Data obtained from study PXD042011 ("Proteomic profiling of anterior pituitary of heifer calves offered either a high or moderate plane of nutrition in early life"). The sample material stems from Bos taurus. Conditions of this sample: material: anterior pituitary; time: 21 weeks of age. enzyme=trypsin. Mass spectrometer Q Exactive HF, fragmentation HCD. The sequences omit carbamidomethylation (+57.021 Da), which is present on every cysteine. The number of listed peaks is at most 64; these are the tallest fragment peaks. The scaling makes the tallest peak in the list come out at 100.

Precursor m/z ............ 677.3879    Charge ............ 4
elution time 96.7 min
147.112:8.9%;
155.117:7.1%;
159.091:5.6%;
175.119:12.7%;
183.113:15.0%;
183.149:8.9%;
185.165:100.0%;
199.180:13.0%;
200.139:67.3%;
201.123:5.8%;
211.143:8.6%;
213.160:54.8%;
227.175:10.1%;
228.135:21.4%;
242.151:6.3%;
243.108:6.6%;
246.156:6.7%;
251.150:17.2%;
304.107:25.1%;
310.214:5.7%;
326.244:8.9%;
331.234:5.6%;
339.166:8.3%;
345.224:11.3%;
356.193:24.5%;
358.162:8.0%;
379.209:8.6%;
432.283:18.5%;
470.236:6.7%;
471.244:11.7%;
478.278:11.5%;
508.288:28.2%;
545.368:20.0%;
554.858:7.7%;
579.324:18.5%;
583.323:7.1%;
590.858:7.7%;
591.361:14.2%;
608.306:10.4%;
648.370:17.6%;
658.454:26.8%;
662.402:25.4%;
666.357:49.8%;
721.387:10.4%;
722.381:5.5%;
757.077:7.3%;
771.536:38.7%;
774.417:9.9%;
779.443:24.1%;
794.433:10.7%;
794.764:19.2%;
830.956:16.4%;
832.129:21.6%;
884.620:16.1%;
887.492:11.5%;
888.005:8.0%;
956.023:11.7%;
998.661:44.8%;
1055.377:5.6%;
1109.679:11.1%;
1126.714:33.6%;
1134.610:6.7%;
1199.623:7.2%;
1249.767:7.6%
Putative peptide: LVILDEIHLLHDDRGPVLEALVAR
Confidence in the match: 99%
Molecular formula: C122H204N34O35; Monoisotopic mass: 2705.5228 Da; Bonds covered: 12 of 23; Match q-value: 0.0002; Protein: U5 small nuclear ribonucleoprotein 200 kDa helicase (SNRNP200, E1BH78); Location: 611-634; Taxon: Bos taurus; Order taken from the database: L1-V2, D5-I7, H11-D12, R14-L21
Fragment ions:
- y1, 175.119
- y2, 246.156
- y3, 345.224
- y11^2+, 590.858
- y12^2+, 648.370
- y14^2+, 774.417
- y15^2+, 830.956
- y16^2+, 887.492
- y17^2+, 956.023
- y20^2+, 1134.610
- y21^3+, 794.433
- y22^3+, 832.129
- b2, 213.160
- b3, 326.244
- a2, 185.165
- PVL internal, 310.214
- LDE internal, 358.162
- ILDE internal, 471.244
- y21^3+ isotope, 794.764
Probably co-isolated: NLQNLLILTAIK (2+), giving y1 147.112, b2 228.135, y3 331.234, b3 356.193, y4 432.283, b4 470.236, y5 545.368, b5 583.323, y7 771.536, y8 884.620, y9 998.661, y10 1126.714